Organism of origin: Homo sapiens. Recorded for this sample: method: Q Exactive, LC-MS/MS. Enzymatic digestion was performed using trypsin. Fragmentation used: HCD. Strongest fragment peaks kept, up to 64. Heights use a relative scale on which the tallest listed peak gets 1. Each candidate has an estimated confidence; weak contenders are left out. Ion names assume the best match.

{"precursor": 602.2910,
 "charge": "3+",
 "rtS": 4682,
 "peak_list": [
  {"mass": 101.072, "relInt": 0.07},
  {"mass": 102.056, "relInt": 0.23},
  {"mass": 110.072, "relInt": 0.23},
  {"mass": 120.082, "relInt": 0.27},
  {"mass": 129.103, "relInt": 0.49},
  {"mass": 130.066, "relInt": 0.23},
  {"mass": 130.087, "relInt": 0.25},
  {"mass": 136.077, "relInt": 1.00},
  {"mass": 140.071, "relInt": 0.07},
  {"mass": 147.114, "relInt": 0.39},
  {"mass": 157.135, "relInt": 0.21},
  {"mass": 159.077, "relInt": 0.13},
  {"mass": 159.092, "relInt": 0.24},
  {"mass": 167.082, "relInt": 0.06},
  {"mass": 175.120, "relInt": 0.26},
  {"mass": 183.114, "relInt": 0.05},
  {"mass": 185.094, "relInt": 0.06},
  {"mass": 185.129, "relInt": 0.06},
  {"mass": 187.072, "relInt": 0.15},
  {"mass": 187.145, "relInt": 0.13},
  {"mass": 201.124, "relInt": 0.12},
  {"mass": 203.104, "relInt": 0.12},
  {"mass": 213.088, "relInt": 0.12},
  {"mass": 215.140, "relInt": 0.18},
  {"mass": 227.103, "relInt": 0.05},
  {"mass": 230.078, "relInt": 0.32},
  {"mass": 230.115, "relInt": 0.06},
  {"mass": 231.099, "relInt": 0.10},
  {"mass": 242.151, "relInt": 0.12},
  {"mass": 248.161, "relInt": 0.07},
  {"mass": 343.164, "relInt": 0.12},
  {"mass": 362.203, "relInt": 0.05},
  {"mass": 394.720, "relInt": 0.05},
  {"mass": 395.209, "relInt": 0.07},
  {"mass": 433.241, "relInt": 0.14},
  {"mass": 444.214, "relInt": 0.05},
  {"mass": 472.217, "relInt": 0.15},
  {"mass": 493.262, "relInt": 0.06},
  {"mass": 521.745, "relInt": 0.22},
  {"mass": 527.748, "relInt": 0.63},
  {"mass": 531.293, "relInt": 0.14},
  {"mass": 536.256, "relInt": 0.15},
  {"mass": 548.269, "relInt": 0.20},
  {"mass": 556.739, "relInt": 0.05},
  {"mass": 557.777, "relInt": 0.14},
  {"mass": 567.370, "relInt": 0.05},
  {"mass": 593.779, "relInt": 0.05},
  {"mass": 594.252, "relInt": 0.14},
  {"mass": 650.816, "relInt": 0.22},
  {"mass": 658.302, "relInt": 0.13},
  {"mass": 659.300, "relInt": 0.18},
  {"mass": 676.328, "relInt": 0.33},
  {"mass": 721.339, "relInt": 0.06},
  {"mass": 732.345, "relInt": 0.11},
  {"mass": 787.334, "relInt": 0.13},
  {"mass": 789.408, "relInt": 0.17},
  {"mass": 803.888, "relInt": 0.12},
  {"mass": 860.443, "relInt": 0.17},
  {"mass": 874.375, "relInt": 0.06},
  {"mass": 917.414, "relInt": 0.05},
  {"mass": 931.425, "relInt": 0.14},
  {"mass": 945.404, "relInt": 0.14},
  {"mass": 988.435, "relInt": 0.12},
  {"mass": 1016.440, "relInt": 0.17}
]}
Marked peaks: y1 +K = 147.114; y2 +T = 248.161; y3 +N = 362.203; y4 +A = 433.241; y5 +N[Deamidated] = 548.269; y6 +Q = 676.328; y7 +L = 789.408; y7^2 = 395.209; y8 +A = 860.443; b4 = 472.217; b5 +W = 658.302; b6 +E = 787.334; b7 +S = 874.375; b8 +A = 945.404; b9 +A = 1016.440; y1-18 = 129.103; y1-17 = 130.087; y6-17 = 659.300; a8 = 917.414; internal SAA = 230.115; imm(Q) = 101.072; imm(E) = 102.056; imm(W) = 159.092
Potential peptides:
#1 GREEWESAALQN[Deamidated]ANTK (confidence 98%)
Chemical formula: C75H117N23O29; Calculated mass: 1803.8388 Da; Precursor error: +6.9 ppm; Measured neutral mass: 1803.851 Da; Order not shown by the fragments: G1-E4